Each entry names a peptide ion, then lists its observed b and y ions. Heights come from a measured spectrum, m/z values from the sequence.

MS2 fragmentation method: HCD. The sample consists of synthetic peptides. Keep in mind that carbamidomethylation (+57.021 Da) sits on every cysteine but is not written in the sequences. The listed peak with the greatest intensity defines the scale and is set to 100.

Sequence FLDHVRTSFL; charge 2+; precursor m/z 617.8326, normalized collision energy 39
132.102 / 36% y1
261.160 / 22% b2
279.170 / 17% y2
384.711 / 5% b6^2
430.243 / 38% y7^2
435.235 / 4% b7^2
478.751 / 17% b8^2
487.756 / 12% y8^2
513.246 / 13% b4
544.298 / 7% y9^2
612.314 / 6% b5
623.351 / 50% y5
722.420 / 88% y6
859.478 / 100% y7
956.495 / 18% b8
974.505 / 100% y8
1087.589 / 13% y9

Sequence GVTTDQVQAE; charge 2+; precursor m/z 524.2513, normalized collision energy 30
148.060 / 100% y1
157.097 / 23% b2
219.098 / 99% y2
258.145 / 13% b3
347.156 / 18% y3
474.219 / 6% b5
574.283 / 4% y5
602.278 / 15% b6
701.346 / 12% b7
829.405 / 9% b8
900.442 / 5% b9

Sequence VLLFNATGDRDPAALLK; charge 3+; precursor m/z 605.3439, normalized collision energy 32
147.113 / 17% y1
213.160 / 57% b2
260.197 / 18% y2
326.244 / 7% b3
373.281 / 7% y3
442.272 / 1% y8^2
444.318 / 3% y4
528.296 / 2% y10^2
578.820 / 5% y11^2
601.812 / 1% b11^2
612.408 / 29% y6
614.338 / 7% y12^2
671.360 / 36% y13^2
727.435 / 1% y7
744.894 / 70% y14^2
801.436 / 100% y15^2
857.978 / 18% y16^2
883.536 / 2% y8
1055.584 / 3% y10
1156.632 / 3% y11
1202.616 / 1% b11
1227.669 / 2% y12
1341.712 / 2% y13
1488.781 / 1% y14

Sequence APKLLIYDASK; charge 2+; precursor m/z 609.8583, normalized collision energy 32
147.113 / 18% y1
169.097 / 36% b2
234.145 / 26% y2
297.192 / 31% b3
305.182 / 40% y3
410.276 / 54% b4
420.209 / 23% y4
457.771 / 3% b8^2
493.289 / 1% b9^2
523.360 / 22% b5
525.813 / 38% y9^2
574.340 / 66% y10^2
583.272 / 54% y5
636.444 / 14% b6
696.356 / 60% y6
799.508 / 3% b7
809.440 / 100% y7
914.535 / 8% b8
922.524 / 91% y8
985.572 / 4% b9
1050.619 / 39% y9
1072.604 / 3% b10
1147.672 / 4% y10

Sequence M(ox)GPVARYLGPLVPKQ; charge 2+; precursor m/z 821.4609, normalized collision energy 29
147.076 / 5% y1
205.064 / 1% b2
275.171 / 7% y2
372.224 / 100% y3
401.185 / 1% b4
471.293 / 5% y4
472.222 / 1% b5
481.250 / 3% b9^2
529.776 / 9% b10^2
586.318 / 12% b11^2
628.324 / 1% b6
635.852 / 4% b12^2
681.429 / 2% y6
684.379 / 1% b13^2
719.432 / 1% y13^2
738.451 / 2% y7
747.943 / 1% y14^2
748.426 / 1% b14^2
791.387 / 1% b7
851.535 / 1% y8
904.471 / 5% b8
961.492 / 6% b9
1014.598 / 1% y9
1171.629 / 8% b11
1241.736 / 1% y11
1270.698 / 77% b12
1495.845 / 1% b14

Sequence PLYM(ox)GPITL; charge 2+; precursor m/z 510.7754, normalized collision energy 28
132.102 / 100% y1
211.144 / 25% b2
233.150 / 44% y2
578.264 / 22% b5
788.401 / 22% b7

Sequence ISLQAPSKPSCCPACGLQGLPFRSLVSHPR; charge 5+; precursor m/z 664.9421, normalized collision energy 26
175.119 / 1% y1
201.123 / 26% b2
205.119 / 1% y3^2
248.635 / 2% y4^2
272.172 / 4% y2
298.169 / 2% y5^2
399.228 / 7% y10^3
409.231 / 1% y3
413.245 / 1% b8^2
436.923 / 1% y11^3
442.266 / 14% b4
455.930 / 1% y12^3
496.263 / 8% y4
498.616 / 11% y13^3
513.303 / 24% b5
549.812 / 2% y9^2
555.318 / 2% y15^3
585.303 / 2% b11^2
595.331 / 5% y5
598.338 / 87% y10^2
608.661 / 10% y16^3
632.340 / 1% y17^3
654.880 / 10% y11^2
664.691 / 30% y18^3
683.391 / 100% y12^2
697.388 / 1% b7
713.844 / 1% b13^2
718.035 / 5% y19^3
747.420 / 95% y13^2
749.363 / 11% b14^2
771.378 / 2% y20^3
795.447 / 1% y7
803.962 / 9% y14^2
825.483 / 3% b8
829.378 / 3% b15^2
832.473 / 30% y15^2
832.740 / 3% y22^3
857.889 / 10% b16^2
875.438 / 2% y23^3
912.489 / 24% y16^2
936.800 / 15% y25^3
948.007 / 4% y17^2
960.479 / 7% y26^3
996.533 / 12% y18^2
1006.971 / 3% b19^2
1248.606 / 2% y22^2
1329.629 / 2% b12

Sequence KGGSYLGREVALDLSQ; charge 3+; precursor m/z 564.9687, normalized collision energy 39
147.076 / 100% y1
186.124 / 5% b2
234.108 / 47% y2
243.145 / 2% b3
330.177 / 2% b4
347.193 / 1% y3
410.227 / 1% b8^2
474.749 / 11% b9^2
493.241 / 5% b5
524.283 / 16% b10^2
559.801 / 31% b11^2
606.325 / 4% b6
616.343 / 13% b12^2
673.857 / 66% b13^2
730.399 / 4% b14^2
819.447 / 2% b8
948.490 / 3% b9
1030.553 / 2% y9
1047.558 / 3% b10
1118.595 / 5% b11
1231.679 / 2% b12
1346.706 / 16% b13

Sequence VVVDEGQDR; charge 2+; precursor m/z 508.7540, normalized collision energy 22
175.119 / 1% y1
199.144 / 98% b2
290.146 / 2% y2
298.213 / 15% b3
302.638 / 1% y5^2
360.151 / 1% y6^2
409.686 / 34% y7^2
413.239 / 5% b4
418.204 / 2% y3
459.220 / 7% y8^2
475.226 / 14% y4
542.282 / 4% b5
599.304 / 1% b6
604.269 / 11% y5
719.295 / 35% y6
727.362 / 1% b7
818.364 / 100% y7
842.389 / 1% b8
917.432 / 4% y8

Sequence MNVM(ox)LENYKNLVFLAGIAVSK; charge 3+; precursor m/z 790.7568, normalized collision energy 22
147.113 / 3% y1
234.145 / 9% y2
246.091 / 12% b2
333.213 / 11% y3
345.159 / 8% b3
404.250 / 7% y4
453.276 / 10% y9^2
492.194 / 5% b4
517.334 / 7% y5
574.356 / 56% y6
605.279 / 7% b5
627.286 / 12% b10^2
645.393 / 59% y7
683.828 / 67% b11^2
733.363 / 64% b12^2
734.321 / 12% b6
758.477 / 33% y8
806.897 / 30% b13^2
818.975 / 3% y15^2
863.439 / 32% b14^2
883.496 / 11% y16^2
898.957 / 37% b15^2
905.545 / 100% y9
927.468 / 15% b16^2
940.038 / 10% y17^2
984.010 / 9% b17^2
1004.614 / 28% y10
1011.427 / 11% b8
1013.556 / 18% y18^2
1019.529 / 13% b18^2
1063.090 / 19% y19^2
1069.063 / 9% b19^2
1120.111 / 6% y20^2
1366.649 / 3% b11
1465.718 / 5% b12

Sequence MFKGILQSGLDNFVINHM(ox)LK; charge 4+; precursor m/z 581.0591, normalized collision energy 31
147.113 / 37% y1
260.197 / 14% y2
407.232 / 14% y3
464.233 / 11% b4
509.281 / 10% y8^2
544.291 / 25% y4
566.303 / 46% y9^2
577.317 / 40% b5
595.816 / 14% b11^2
623.816 / 39% y10^2
658.334 / 53% y5
680.358 / 34% y11^2
690.401 / 44% b6
708.869 / 60% y12^2
752.385 / 100% y13^2
771.418 / 70% y6
818.459 / 18% b7
870.487 / 29% y7
872.956 / 10% y15^2
1017.555 / 12% y8
1246.625 / 12% y10